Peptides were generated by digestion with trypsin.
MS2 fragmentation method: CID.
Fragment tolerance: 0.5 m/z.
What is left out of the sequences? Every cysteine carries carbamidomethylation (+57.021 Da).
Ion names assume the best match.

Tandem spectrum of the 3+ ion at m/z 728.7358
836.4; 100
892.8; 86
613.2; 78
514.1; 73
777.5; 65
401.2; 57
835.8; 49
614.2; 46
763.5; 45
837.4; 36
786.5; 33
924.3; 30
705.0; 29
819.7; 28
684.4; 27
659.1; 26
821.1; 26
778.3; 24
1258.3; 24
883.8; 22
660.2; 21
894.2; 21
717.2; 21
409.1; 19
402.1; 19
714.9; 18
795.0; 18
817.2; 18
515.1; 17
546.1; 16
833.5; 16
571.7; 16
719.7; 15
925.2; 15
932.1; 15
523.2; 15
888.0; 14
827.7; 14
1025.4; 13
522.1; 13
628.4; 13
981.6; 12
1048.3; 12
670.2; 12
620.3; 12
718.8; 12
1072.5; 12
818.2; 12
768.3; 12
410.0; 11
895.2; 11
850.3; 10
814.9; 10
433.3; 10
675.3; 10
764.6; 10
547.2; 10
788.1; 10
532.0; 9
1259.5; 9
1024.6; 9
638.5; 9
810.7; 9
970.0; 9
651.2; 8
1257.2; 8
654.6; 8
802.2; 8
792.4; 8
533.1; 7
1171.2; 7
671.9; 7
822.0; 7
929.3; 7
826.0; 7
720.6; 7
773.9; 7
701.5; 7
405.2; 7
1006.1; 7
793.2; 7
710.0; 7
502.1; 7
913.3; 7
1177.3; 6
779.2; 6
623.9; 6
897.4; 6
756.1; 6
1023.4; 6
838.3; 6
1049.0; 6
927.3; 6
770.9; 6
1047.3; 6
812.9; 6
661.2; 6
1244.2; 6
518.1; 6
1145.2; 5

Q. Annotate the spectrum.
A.
y3	401.2
y3 iso1	402.1
y4	514.1
y4 iso1	515.1
b5	546.1
y10++	571.7
y5	613.2
b6	659.1
y12++	684.4
y14++	763.5
b15-H2O++	777.5
b15++	786.5
b8	817.2
b8 iso1	818.2
y15++	819.7
b16++	836.4
b17++	892.8

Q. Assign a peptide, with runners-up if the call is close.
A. FVEGIIGTPQLTDSLVLPER - secure, 99%

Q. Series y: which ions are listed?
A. y3, y4, y5, y10, y12, y14 and y15.

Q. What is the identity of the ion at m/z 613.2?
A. That's y5 at m/z 613.2, in other words the last 5 residues (VLPER), charge 1+.